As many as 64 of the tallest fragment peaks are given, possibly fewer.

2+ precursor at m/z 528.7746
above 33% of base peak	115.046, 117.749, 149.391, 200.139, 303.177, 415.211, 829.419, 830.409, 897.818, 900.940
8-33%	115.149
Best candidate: NIPGEKDQR
Estimated probability: 90%
Elemental formula: C43H73N15O16
Mass error: -1.3 ppm
Ions assigned:
- a2, 200.139
- y2, 303.177
- y7++, 415.211
- y7, 829.419

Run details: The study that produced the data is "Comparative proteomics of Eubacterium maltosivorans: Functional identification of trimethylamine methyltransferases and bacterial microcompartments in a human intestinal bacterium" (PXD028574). The sample analysed here came from Eubacterium maltosivorans. Experimental condition: material: cells; medium: basal medium with 2.5 g/L peptone and 2.5 g/L yeast extract; treatment: choline; dose: 20 mM; time: late exponential phase. The enzyme used for digestion was trypsin. Which instrument and fragmentation? Orbitrap Exploris 480 and HCD.